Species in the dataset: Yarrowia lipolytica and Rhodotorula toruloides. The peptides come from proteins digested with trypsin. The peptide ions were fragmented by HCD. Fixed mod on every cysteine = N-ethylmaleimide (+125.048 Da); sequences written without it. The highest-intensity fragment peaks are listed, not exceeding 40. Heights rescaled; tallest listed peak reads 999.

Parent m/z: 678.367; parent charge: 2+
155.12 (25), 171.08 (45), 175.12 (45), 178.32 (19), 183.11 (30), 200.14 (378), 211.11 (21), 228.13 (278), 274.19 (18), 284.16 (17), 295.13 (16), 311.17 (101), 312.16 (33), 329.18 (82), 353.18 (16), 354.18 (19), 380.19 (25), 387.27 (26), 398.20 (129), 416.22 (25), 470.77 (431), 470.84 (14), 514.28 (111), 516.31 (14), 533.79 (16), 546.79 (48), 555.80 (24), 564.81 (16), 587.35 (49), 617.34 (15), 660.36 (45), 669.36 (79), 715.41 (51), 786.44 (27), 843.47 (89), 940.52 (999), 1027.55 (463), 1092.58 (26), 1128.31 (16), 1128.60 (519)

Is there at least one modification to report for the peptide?
No reportable modification.

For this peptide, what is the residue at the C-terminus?
Residue: arginine (R).

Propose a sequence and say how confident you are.
NLTSPGAQAELVR [very high]

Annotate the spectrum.
y9 at 940.52, y11 at 1128.60, y10 at 1027.55, y9++ at 470.77, a2 at 200.14, b2 at 228.13, b4-H2O at 398.20, y10++ at 514.28, b3-H2O at 311.17, y8 at 843.47, b3 at 329.18, parent-H2O++ at 669.36, y6 at 715.41, y5 at 587.35, y1 at 175.12, b3-NH3 at 312.16, y7 at 786.44, y3 at 387.27, b4 at 416.22, y11-H2O++ at 555.80, b2-NH3 at 211.11, internal PGAQ at 354.18, y2 at 274.19, y11++ at 564.81, y4 at 516.31

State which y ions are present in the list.
y1, y2, y3, y4, y5, y6, y7, y8, y9, y10 and y11.